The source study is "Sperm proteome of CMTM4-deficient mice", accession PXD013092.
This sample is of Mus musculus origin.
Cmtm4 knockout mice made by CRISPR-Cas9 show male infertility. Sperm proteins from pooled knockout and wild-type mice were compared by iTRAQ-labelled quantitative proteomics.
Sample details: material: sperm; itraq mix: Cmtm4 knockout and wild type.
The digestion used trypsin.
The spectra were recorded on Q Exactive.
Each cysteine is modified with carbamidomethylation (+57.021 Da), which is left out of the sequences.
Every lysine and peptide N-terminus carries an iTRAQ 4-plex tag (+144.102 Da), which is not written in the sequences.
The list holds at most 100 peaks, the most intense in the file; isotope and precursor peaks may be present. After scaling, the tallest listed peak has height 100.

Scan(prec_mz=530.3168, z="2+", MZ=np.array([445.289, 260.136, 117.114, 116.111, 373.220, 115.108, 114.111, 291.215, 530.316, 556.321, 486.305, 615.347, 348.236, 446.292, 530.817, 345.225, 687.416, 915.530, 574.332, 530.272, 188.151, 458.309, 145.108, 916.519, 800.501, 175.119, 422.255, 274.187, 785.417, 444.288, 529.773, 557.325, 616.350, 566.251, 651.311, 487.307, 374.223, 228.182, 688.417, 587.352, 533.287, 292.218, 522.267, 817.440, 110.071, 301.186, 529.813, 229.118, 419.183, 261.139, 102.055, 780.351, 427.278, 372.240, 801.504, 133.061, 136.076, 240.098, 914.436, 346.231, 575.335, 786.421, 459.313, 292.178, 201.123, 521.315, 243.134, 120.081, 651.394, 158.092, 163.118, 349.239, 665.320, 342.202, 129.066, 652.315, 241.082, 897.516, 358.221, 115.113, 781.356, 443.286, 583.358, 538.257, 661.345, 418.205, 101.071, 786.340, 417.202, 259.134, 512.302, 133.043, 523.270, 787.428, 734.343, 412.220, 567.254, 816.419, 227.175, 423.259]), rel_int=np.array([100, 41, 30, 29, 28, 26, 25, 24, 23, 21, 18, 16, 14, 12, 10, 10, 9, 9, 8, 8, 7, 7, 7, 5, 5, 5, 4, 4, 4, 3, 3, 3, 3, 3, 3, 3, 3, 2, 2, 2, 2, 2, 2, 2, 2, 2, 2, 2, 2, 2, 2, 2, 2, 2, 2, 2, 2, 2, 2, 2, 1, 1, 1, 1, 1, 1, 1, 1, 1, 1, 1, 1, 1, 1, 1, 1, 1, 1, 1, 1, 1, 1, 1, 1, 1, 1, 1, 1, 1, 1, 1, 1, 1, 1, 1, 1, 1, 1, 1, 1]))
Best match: DILEPGK - 98%
PTMs: only the fixed ones; Monoisotopic mass: 1058.6215 Da; Precursor error: -2.4 ppm; Explained intensity: 81%; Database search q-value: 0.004; Protein's organism: Mus musculus; Measured neutral mass: 1058.619 Da
Ion assignments: 291.215 [y1], 348.236 [y2], 445.289 [y3], 574.332 [y4], 687.416 [y5], 800.501 [y6], 260.136 [b1], 373.220 [b2], 486.305 [b3], 615.347 [b4], 274.187 [y1-NH3], 427.278 [y3-H2O], 556.321 [y4-H2O], 345.225 [a2], 458.309 [a3], 587.352 [a4], 521.315 [prec-H2O++], 530.316 [prec++], 227.175 [IL internal], 243.134 [LE internal], 102.055 [Imm-E], 145.108 [intact tag], 114.111 [tag reporter], 115.108 [tag reporter], 115.113 [tag reporter], 116.111 [tag reporter], 117.114 [tag reporter], 261.139 [b1 iso1], 292.218 [y1 iso1], 346.231 [a2 iso1], 349.239 [y2 iso1], 374.223 [b2 iso1], 446.292 [y3 iso1], 459.313 [a3 iso1], 487.307 [b3 iso1], 530.817 [prec++ iso1], 557.325 [y4-H2O iso1], 575.335 [y4 iso1], 616.350 [b4 iso1], 688.417 [y5 iso1], 801.504 [y6 iso1]